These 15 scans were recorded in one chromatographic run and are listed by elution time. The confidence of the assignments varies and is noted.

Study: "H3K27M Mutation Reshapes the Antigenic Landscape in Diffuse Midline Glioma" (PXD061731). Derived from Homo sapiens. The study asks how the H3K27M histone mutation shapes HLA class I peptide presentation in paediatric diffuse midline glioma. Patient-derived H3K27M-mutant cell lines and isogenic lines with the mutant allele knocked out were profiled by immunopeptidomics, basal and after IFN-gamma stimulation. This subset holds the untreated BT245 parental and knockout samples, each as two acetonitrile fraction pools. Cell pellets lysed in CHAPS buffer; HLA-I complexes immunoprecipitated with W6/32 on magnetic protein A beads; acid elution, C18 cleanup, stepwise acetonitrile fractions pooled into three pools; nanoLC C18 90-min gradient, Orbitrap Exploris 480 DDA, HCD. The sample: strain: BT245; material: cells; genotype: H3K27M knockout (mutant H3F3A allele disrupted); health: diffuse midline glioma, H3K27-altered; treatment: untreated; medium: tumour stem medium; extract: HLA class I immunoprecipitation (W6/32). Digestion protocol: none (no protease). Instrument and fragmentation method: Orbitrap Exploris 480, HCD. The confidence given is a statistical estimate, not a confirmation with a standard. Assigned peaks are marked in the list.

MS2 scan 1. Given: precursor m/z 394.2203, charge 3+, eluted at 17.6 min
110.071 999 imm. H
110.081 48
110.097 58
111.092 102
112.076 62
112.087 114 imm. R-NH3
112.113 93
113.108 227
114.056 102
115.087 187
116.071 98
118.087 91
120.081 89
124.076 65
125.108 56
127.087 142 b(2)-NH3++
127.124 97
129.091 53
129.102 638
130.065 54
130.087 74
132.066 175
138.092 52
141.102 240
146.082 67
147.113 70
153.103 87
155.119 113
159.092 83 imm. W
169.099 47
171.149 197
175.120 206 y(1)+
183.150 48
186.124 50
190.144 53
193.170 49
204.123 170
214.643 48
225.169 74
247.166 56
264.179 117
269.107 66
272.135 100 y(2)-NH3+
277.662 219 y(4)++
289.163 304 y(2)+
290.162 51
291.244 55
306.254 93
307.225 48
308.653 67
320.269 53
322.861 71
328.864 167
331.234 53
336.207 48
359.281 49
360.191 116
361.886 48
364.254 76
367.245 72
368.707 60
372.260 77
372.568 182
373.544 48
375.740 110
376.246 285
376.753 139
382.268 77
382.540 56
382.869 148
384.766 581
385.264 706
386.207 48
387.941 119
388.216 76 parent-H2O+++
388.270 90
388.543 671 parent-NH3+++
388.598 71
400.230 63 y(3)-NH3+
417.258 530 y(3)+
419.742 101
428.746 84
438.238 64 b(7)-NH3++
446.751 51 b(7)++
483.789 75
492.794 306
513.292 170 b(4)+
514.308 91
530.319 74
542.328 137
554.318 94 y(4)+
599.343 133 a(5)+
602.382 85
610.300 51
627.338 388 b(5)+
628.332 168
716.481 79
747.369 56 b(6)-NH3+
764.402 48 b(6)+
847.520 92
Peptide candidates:
* RLWGNHKNR, probability 99%
Share of listed intensity explained: 33%

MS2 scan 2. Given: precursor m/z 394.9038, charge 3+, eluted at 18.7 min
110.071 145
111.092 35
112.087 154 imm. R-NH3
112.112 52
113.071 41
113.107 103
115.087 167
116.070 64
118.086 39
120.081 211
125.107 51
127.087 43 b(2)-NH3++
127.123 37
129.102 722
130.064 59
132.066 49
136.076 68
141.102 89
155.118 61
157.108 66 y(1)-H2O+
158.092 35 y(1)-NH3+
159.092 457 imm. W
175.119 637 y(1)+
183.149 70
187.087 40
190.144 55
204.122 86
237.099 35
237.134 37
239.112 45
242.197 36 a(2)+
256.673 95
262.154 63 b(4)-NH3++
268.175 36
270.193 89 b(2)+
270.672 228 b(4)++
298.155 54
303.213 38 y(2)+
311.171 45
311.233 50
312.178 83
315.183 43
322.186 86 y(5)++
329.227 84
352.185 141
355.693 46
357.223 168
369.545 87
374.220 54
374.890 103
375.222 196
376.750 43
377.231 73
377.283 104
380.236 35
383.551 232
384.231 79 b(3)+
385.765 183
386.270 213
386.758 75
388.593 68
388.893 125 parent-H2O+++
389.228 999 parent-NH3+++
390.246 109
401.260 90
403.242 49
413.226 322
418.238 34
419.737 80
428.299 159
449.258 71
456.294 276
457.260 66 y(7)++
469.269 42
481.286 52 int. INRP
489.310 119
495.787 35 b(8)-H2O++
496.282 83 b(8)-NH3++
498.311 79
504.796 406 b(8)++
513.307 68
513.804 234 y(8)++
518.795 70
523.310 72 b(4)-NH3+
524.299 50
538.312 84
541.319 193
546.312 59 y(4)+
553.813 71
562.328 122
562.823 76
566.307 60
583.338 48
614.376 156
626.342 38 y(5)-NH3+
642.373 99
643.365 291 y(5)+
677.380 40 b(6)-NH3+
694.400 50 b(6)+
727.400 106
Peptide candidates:
* RINRPGWKR, probability 99%
Share of listed intensity explained: 38%; From protein: E3 ubiquitin-protein ligase TRIM36 (TRIM36, Q9NQ86); Protein positions: 95-103

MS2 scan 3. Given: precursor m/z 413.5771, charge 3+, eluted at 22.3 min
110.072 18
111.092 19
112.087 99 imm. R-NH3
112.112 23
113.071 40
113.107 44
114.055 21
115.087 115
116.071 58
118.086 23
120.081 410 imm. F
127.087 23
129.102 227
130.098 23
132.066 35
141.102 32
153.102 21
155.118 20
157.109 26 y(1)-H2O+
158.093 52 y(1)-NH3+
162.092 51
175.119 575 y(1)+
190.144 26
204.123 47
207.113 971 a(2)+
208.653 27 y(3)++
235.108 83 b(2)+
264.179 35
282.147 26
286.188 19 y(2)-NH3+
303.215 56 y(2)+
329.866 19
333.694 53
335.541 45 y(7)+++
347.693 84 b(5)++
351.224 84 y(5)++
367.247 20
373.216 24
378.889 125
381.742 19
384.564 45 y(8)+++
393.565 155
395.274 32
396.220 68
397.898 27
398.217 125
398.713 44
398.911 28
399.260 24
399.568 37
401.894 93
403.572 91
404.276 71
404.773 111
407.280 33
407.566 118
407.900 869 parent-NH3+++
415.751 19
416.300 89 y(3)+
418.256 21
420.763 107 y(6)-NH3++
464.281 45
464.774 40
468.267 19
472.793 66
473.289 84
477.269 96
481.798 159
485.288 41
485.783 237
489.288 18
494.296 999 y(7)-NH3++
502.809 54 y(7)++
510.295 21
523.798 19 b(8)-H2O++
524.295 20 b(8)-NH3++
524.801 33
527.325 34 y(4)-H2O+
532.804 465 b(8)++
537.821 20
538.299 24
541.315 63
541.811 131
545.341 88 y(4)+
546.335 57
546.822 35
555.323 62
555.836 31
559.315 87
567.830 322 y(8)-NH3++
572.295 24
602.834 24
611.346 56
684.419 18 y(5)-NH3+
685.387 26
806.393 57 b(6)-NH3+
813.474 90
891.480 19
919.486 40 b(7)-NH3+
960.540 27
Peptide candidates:
* SFFRREIKR, probability 99%
Share of listed intensity explained: 60%; From protein: Protein mono-ADP-ribosyltransferase TIPARP (TIPARP, Q7Z3E1); Protein positions: 393-401

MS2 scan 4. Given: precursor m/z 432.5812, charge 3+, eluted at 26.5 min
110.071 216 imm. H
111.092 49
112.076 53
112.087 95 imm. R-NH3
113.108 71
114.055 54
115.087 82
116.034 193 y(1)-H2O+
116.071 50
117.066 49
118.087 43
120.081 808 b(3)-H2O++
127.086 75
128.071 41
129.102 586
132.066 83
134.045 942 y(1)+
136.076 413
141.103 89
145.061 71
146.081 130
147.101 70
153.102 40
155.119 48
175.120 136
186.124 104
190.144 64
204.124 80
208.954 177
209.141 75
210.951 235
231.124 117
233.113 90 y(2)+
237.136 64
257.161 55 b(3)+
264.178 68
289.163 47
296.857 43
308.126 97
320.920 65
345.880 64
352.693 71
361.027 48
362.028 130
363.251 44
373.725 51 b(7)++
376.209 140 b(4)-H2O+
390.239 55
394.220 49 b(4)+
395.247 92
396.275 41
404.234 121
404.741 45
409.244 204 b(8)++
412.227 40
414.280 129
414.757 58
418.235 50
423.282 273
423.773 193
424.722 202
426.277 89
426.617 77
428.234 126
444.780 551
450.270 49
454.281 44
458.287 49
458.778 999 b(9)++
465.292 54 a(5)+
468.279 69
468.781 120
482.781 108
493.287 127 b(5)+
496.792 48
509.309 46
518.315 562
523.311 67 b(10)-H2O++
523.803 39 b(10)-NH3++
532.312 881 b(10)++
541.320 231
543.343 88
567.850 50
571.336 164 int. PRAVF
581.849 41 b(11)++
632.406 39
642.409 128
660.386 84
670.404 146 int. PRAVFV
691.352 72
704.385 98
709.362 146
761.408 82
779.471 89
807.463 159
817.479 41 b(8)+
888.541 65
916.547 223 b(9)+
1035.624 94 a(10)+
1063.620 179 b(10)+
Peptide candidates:
* AGKHVPRAVFVD, probability 99%
Share of listed intensity explained: 41%

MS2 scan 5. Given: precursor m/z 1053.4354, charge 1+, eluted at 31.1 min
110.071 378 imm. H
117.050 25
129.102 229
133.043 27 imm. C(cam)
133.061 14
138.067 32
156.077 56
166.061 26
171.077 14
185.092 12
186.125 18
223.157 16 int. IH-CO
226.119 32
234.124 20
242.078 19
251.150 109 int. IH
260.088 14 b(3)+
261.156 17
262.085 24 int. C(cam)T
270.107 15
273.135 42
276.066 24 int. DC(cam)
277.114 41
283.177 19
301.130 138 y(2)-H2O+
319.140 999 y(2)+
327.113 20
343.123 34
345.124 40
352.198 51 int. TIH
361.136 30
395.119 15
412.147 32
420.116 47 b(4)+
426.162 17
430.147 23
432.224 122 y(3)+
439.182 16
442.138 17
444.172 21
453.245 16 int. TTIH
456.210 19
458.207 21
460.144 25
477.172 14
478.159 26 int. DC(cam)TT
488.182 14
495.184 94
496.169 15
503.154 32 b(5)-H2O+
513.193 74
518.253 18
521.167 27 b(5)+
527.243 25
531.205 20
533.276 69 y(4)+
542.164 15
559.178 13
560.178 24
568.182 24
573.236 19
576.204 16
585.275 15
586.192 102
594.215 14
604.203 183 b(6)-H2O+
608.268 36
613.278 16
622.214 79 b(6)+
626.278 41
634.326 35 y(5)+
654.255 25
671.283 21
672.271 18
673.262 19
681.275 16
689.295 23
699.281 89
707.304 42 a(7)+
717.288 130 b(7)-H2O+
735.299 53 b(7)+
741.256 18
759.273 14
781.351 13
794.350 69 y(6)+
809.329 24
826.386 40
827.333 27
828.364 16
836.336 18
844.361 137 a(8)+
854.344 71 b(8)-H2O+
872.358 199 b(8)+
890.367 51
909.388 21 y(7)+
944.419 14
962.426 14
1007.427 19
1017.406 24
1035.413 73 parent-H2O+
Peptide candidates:
* GSDC(cam)TTIHY, probability 99%
Share of listed intensity explained: 61%; From protein: Cellular tumor antigen p53 (TP53, P04637); Protein positions: 226-234

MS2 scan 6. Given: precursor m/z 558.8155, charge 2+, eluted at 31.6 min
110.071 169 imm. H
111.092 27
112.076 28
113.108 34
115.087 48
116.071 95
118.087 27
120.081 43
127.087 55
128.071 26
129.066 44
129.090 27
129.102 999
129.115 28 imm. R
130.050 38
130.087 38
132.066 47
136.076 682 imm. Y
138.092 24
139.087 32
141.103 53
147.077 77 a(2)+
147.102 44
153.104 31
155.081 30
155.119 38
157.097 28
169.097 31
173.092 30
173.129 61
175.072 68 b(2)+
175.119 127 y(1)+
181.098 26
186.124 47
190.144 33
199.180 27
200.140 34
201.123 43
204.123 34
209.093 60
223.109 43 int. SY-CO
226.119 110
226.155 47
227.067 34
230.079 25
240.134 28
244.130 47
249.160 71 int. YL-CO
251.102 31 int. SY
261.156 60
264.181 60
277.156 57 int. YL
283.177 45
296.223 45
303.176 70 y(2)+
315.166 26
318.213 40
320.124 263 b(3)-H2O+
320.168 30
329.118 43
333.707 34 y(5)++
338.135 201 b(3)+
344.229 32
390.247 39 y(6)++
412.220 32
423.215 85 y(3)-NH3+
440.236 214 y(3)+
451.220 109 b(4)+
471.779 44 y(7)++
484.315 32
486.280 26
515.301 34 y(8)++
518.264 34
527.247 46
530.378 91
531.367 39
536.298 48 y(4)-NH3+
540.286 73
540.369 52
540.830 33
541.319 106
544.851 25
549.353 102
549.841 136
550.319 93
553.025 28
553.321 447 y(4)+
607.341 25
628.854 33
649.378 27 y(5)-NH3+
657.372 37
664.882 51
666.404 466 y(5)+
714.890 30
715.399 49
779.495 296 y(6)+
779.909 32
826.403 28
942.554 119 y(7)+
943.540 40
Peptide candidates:
* SSYLIIHQR, probability 80%
* SSYLLIHQR, probability 15%

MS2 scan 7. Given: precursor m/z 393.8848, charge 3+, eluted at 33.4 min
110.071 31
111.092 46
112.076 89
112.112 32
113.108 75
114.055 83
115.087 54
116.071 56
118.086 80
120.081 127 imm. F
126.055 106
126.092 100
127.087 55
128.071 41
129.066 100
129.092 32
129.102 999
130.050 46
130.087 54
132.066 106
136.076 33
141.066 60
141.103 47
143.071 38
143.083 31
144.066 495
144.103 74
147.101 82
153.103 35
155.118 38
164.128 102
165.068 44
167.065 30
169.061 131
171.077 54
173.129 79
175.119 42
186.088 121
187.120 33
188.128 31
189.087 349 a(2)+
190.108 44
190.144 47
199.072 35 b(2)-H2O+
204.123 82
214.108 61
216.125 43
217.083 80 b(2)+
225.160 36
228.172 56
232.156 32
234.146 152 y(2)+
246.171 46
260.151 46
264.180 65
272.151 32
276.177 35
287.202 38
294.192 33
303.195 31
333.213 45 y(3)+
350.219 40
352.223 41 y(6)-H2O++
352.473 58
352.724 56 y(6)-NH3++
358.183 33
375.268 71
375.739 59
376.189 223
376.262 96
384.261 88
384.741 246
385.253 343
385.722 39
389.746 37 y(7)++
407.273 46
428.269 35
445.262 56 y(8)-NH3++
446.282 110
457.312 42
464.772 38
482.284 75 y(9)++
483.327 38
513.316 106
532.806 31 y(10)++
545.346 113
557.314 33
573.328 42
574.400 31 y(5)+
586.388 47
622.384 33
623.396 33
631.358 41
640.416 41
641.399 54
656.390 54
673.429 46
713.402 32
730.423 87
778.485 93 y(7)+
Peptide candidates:
* DTGQGFKLVKS, probability 90%
Share of listed intensity explained: 15%; From protein: Transmembrane protein 168 (TMEM168, Q9H0V1); Protein positions: 687-697

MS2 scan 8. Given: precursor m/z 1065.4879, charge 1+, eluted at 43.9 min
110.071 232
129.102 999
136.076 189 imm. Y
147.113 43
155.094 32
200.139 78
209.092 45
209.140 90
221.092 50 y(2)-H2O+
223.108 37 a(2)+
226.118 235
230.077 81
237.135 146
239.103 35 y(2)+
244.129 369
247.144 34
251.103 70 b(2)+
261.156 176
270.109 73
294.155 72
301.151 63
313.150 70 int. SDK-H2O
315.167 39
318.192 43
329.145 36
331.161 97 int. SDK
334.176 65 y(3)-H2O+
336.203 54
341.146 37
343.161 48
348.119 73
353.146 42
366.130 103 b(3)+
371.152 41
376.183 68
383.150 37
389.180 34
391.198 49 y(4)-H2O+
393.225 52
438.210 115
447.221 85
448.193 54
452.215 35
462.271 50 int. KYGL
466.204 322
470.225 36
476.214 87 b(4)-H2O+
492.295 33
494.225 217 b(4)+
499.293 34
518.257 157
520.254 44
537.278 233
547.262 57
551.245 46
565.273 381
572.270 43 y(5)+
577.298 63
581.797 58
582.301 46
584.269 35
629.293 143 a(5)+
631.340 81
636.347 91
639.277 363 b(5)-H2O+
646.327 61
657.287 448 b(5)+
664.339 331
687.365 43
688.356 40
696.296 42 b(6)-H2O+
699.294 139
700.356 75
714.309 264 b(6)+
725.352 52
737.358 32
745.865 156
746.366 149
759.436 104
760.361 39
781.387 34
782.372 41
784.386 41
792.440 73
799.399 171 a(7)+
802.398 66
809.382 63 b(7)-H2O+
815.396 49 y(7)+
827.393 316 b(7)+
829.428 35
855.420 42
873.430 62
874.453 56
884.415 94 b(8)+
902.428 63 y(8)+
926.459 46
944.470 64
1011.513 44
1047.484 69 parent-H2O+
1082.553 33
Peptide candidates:
* YSDKYGLGY, probability 99%
Share of listed intensity explained: 31%; From protein: Serine/threonine-protein kinase PLK1 (PLK1, P53350); Protein positions: 417-425

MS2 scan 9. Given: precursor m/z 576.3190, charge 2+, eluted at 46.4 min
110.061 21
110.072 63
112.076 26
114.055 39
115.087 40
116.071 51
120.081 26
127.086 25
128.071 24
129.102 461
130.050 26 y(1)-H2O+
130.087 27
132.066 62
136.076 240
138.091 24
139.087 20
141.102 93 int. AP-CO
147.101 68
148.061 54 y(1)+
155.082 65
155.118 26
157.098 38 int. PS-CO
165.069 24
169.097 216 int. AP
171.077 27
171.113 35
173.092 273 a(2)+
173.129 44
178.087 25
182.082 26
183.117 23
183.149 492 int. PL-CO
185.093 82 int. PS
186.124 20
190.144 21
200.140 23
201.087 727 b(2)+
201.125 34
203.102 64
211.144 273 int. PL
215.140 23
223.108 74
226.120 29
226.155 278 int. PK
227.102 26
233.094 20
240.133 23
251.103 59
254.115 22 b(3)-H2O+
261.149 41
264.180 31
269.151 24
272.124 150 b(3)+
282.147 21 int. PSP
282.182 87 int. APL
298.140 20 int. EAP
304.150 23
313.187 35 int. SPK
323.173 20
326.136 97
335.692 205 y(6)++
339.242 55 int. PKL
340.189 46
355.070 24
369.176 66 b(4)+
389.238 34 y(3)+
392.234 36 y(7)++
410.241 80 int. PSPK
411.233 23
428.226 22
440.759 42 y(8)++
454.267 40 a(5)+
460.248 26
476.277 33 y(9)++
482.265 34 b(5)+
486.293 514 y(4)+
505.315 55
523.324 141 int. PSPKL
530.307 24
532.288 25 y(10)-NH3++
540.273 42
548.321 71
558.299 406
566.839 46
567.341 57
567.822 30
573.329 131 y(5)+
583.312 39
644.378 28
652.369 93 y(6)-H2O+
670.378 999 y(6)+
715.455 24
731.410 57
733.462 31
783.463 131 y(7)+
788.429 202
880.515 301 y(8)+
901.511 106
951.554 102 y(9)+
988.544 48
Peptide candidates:
* AEAPLPSPKLE, probability 99%
Share of listed intensity explained: 63%; From protein: Neuroblast differentiation-associated protein AHNAK (AHNAK, Q09666); Protein positions: 5104-5114

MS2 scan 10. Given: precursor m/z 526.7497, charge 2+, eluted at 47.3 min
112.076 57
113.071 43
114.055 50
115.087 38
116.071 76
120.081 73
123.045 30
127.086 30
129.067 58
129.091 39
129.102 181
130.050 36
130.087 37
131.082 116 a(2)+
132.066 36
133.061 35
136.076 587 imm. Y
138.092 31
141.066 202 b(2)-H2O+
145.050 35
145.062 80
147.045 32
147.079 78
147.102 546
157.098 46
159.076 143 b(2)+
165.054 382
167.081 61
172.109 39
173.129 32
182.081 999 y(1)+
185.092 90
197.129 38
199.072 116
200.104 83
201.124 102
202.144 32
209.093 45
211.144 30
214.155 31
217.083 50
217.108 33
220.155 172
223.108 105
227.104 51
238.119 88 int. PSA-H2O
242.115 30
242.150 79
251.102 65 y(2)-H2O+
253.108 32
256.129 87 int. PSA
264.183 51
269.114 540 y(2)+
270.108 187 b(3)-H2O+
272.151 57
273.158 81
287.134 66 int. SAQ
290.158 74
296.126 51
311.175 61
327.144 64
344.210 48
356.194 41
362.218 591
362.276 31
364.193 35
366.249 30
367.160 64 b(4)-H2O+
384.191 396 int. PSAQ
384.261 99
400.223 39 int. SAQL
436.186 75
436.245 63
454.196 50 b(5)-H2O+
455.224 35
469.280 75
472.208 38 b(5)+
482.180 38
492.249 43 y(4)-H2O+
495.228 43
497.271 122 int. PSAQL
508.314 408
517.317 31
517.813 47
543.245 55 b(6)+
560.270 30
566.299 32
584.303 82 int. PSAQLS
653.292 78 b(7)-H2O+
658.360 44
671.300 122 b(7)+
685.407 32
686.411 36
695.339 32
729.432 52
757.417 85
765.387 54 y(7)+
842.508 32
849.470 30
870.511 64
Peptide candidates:
* ASEPSAQLSY, probability 99%
Share of listed intensity explained: 42%; From protein: Exocyst complex component 4 (EXOC4, Q96A65); Protein positions: 409-418

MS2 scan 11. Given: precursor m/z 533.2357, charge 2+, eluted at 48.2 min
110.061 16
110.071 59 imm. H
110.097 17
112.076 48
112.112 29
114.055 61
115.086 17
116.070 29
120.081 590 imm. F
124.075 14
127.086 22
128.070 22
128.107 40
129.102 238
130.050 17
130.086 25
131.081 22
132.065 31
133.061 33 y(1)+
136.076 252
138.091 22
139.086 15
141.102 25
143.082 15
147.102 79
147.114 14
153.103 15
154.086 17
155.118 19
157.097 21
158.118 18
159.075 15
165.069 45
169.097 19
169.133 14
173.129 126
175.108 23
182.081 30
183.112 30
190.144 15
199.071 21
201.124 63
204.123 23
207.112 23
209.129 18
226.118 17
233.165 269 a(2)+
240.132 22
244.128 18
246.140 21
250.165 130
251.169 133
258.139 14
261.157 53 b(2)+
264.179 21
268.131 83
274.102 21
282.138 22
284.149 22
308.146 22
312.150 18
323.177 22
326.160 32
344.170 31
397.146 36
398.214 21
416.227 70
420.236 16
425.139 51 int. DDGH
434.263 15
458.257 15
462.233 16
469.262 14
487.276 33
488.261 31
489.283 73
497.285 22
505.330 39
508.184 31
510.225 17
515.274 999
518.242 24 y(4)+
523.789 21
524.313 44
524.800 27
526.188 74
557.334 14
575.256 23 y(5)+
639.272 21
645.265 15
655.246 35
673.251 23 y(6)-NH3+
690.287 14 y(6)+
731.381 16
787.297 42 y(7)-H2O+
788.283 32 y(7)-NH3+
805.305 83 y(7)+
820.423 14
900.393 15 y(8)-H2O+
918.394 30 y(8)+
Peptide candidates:
* FLDDGHTFN, probability 99%
Share of listed intensity explained: 25%; From protein: Neutral alpha-glucosidase AB (GANAB, Q14697); Protein positions: 845-853

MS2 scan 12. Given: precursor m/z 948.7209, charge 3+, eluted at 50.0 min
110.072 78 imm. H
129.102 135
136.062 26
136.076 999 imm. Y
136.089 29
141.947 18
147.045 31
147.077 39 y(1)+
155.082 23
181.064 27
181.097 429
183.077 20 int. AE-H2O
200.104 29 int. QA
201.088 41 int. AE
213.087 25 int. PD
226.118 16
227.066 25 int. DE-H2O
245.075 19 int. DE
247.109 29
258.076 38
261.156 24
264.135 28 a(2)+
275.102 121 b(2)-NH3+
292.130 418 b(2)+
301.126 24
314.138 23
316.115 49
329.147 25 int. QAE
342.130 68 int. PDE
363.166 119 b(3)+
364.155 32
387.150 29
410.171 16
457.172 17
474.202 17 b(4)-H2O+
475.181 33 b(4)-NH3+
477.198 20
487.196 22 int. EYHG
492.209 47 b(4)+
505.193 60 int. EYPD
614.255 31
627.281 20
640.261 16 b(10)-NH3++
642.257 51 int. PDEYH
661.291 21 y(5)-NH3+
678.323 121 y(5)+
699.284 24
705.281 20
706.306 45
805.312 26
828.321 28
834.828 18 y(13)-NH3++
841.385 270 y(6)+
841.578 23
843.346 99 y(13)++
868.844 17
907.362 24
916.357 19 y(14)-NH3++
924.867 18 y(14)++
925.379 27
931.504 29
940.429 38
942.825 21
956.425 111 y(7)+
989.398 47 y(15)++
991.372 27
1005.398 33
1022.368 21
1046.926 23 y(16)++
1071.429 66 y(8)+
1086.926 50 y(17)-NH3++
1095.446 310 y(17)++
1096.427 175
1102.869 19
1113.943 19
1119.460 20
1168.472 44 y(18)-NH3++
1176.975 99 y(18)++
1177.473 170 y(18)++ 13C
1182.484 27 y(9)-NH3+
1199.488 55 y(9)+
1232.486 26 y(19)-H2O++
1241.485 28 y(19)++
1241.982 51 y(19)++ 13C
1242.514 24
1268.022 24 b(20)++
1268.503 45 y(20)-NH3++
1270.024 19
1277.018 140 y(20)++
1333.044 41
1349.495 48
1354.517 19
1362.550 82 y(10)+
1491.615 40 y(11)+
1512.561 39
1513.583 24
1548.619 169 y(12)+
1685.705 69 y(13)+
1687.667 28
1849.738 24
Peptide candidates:
* YQAEYPDEYHGEYQDDYPRDYQ, probability 99%
Share of listed intensity explained: 70%; From protein: Calponin-3 (CNN3, Q15417); Protein positions: 300-321

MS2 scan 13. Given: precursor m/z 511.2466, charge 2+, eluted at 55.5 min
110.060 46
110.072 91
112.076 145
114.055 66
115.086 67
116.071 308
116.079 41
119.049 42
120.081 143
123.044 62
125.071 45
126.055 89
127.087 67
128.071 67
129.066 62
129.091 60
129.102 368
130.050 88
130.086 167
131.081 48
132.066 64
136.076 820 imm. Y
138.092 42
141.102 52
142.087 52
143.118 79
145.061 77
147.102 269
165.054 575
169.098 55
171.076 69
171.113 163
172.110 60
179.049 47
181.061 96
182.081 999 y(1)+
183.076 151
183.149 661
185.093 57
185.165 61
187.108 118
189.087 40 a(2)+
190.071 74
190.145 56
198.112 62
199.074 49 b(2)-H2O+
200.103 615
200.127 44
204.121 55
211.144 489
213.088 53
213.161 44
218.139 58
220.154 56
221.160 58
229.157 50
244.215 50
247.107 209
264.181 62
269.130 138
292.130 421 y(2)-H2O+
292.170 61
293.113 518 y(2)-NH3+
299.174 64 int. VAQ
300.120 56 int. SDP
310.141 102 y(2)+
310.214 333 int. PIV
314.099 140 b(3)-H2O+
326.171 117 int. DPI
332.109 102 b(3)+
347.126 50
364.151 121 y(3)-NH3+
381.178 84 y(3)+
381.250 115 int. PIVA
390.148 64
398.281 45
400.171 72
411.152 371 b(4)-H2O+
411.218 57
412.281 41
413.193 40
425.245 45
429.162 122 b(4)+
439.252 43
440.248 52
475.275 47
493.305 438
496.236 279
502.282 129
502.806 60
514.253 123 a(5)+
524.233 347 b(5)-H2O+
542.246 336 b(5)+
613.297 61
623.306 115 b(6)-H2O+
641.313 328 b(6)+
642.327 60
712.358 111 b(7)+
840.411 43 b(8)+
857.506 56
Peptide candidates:
* ESDPIVAQY, probability 99%
Share of listed intensity explained: 41%; From protein: Titin (TTN, Q8WZ42); Protein positions: 24337-24345

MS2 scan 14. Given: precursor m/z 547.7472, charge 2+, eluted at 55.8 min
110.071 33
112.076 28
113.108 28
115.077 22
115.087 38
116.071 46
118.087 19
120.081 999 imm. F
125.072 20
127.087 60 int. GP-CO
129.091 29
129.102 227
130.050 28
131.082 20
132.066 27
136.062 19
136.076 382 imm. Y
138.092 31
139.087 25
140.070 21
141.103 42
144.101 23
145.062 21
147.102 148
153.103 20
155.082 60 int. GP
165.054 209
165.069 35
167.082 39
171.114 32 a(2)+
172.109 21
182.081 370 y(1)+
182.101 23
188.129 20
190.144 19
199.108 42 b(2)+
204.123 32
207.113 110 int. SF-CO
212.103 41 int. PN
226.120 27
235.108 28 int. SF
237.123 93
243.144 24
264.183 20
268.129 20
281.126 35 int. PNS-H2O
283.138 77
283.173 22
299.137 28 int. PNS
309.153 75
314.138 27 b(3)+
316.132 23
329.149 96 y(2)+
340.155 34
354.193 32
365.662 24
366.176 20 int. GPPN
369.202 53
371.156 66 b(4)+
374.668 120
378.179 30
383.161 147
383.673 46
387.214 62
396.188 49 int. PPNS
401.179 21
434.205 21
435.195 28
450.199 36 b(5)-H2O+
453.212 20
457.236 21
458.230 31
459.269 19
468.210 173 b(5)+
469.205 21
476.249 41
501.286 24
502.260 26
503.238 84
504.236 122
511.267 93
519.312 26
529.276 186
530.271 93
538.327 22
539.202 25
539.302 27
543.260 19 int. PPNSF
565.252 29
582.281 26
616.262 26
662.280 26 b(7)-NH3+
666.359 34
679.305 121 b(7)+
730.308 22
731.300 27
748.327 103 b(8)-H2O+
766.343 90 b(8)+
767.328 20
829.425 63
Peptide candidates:
* PTDGPPNSFY, probability 99%
Share of listed intensity explained: 47%; From protein: F-box/WD repeat-containing protein 11 (FBXW11, Q9UKB1); Protein positions: 196-205

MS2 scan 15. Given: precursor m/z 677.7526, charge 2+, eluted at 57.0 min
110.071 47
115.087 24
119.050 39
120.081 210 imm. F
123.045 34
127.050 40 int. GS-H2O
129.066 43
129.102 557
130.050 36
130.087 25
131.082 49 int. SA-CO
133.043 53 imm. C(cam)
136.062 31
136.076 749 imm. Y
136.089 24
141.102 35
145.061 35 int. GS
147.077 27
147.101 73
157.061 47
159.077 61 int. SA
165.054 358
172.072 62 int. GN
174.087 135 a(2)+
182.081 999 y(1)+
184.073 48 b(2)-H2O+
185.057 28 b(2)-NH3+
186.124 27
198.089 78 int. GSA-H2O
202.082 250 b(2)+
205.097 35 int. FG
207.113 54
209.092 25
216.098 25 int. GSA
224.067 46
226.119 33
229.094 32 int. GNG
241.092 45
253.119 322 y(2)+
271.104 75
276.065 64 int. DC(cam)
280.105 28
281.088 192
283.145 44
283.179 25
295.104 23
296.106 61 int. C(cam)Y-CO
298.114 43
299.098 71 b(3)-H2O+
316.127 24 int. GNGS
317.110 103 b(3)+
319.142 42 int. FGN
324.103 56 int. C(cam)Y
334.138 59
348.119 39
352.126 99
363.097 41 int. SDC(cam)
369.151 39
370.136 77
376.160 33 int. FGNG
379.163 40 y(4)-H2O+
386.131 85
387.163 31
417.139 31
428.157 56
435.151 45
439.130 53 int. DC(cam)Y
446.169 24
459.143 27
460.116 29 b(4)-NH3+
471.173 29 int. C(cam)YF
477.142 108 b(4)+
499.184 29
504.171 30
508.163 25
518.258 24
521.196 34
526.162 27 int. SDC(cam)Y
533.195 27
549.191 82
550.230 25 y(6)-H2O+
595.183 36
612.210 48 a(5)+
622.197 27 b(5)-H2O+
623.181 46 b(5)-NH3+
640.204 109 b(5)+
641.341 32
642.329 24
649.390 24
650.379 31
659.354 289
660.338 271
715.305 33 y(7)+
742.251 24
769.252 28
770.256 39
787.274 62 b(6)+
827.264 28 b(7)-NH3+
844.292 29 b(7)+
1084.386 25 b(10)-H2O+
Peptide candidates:
* NSDC(cam)YFGNGSAY, probability 99%
Share of listed intensity explained: 54%; From protein: Tissue-type plasminogen activator (PLAT, P00750); Protein positions: 212-223